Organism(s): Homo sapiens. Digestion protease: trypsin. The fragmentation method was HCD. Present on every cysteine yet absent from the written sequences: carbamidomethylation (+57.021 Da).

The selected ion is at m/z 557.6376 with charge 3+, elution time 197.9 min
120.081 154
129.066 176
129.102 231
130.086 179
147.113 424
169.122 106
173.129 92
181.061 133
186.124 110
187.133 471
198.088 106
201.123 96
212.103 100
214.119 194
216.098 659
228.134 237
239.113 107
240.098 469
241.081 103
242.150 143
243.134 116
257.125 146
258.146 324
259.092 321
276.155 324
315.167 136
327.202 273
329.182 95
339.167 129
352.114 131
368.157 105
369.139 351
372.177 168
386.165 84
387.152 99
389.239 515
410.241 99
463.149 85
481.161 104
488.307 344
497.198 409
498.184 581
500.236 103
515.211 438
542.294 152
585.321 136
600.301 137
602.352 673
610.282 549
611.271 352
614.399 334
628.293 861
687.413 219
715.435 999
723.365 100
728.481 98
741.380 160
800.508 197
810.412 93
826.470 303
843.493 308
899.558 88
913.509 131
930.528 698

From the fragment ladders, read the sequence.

Precursor at m/z 557.6376 and 3+, hence neutral mass 1669.891 Da.

y series, C-terminal residue first, counted from water plus a proton (19.018):
y1 147.113: +128.095 = K
y2 276.155: +129.042 = E
y3 389.239: +113.084 = L/I
y4 488.307: +99.068 = V
y5 602.352: +114.045 = N
y6 715.435: +113.083 = L/I
y7 843.493: +128.058 = Q
y8 930.528: +87.035 = S
The last y ion falls 740.37 short of MH+, which corresponds to an unassigned stretch

Beginning at a proton (1.007), read the b ions from the N-terminus:
b2 257.125: +256.118 = possibly Q + Q
b3 386.165: +129.040 = E
b4 515.211: +129.046 = E
b5 628.293: +113.082 = L/I
b6 741.380: +113.087 = L/I

Result: [gap 256.118]EELLSQLNVLEK, incomplete where a mass is shown. Mass does not tell L from I, so L stands for either.

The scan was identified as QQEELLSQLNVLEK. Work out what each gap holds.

256.118: QQ, 256.117 by calculation
Peptide mass: 1669.889 Da (calculated).

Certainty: 0.99
Interpreted peaks: {"147.113": "y1", "276.155": "y2", "389.239": "y3", "488.307": "y4", "602.352": "y5", "715.435": "y6", "843.493": "y7", "930.528": "y8", "257.125": "b2", "386.165": "b3", "515.211": "b4", "628.293": "b5", "741.380": "b6", "129.102": "y1-H2O", "130.086": "y1-NH3", "258.146": "y2-H2O", "585.321": "y5-NH3", "826.470": "y7-NH3", "239.113": "b2-H2O", "240.098": "b2-NH3", "368.157": "b3-H2O", "369.139": "b3-NH3", "497.198": "b4-H2O", "498.184": "b4-NH3", "610.282": "b5-H2O", "611.271": "b5-NH3", "723.365": "b6-H2O", "600.301": "a5", "173.129": "int(LS-CO)", "186.124": "int(NV-CO)", "198.088": "int(SQ-H2O)", "201.123": "int(LS)", "214.119": "int(NV)", "216.098": "int(SQ)", "228.134": "int(LN)", "241.081": "int(EE-H2O)", "242.150": "int(QL)", "243.134": "int(EL)", "259.092": "int(EE)", "327.202": "int(LNV)", "329.182": "int(LSQ)", "372.177": "int(EEL)", "387.152": "int(QEE)", "500.236": "int(QEEL)"}